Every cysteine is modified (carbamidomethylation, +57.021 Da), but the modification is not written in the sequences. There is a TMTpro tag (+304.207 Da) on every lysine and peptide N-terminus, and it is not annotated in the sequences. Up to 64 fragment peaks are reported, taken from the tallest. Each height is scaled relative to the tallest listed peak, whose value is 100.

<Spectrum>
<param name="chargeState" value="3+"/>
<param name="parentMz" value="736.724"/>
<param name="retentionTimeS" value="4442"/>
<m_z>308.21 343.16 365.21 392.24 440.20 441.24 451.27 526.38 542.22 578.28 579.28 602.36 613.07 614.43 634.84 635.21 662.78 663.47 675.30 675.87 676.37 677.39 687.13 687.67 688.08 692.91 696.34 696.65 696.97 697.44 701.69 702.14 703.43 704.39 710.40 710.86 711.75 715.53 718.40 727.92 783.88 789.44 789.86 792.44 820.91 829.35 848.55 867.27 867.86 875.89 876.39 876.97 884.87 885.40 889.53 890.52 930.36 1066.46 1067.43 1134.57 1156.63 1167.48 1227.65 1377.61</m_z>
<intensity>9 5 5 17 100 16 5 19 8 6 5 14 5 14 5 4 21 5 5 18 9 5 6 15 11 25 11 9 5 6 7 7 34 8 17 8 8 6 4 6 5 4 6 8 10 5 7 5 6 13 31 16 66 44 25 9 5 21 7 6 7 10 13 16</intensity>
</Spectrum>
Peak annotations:
343.16	y4
440.20	y5
867.27	y9
392.24	b1
602.36	b3
703.43	b4
1156.63	b8
1227.65	b9
614.43	b9++
792.44	b12++
820.91	b13++
884.87	b14++
876.39	b14-H2O++
441.24	y5 isotope
704.39	b4 isotope
Potential peptides:
  SPLTPQDLANQNGQPPLGG (confidence 0.90)
Chemical formula: C89[13C]7H155N25[15N]2O32; Monoisotopic mass: 2207.1507 Da; Matched intensity: 41%; Backbone bonds with an ion: 10 of 18; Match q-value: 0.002; Species: Streptomyces formicae; Precursor neutral mass: 2207.150 Da

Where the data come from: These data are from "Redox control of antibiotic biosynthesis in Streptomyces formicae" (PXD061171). The sample comes from Streptomyces formicae. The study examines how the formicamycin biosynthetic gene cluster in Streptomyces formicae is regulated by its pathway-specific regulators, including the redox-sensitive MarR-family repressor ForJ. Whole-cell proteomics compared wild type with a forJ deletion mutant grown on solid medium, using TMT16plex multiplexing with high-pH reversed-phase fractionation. Recorded for this sample: material: whole-cell biomass; medium: SFM agar; time: 5 days growth. Digested with trypsin. Tandem mass spectra were obtained on Orbitrap Eclipse by means of CID fragmentation. Fragment tolerance: 0.5 m/z.